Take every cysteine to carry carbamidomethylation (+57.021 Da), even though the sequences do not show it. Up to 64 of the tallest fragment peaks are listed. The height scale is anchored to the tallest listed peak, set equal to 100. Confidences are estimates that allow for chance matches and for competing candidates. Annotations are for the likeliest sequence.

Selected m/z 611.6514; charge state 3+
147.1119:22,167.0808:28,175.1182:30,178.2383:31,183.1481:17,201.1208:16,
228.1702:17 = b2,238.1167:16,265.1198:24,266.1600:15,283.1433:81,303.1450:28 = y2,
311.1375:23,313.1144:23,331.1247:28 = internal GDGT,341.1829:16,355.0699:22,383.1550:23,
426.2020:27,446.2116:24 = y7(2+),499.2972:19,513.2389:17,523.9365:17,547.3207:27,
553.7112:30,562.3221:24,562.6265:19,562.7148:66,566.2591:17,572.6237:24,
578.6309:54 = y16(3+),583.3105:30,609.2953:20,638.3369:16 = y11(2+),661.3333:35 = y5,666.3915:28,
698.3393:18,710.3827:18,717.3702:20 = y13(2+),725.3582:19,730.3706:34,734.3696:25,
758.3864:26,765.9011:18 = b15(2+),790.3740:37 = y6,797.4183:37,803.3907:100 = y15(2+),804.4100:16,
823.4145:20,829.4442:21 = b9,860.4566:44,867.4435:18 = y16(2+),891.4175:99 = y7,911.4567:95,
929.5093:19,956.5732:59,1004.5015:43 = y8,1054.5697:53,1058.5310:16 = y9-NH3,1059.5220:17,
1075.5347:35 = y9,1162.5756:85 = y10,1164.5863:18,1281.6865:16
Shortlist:
  VKGDGTISAITEKETHF | 99%
Modifications: none; Calculated mass: 1831.9316 Da; Precursor mass error: +0.4 ppm; Bond coverage: 11 of 16; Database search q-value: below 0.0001; From protein: Sodium- and chloride-dependent GABA transporter 3 (Slc6a11, P31650); Taxon: Mus musculus; Neutral mass: 1831.932 Da; Order not fixed by the main ion series: G3-D4, G5-T6, K13-T15, H16-F17

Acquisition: Sample from Mus musculus. Cleaved with trypsin. Precursors were fragmented using HCD; instrument: Orbitrap Fusion Lumos.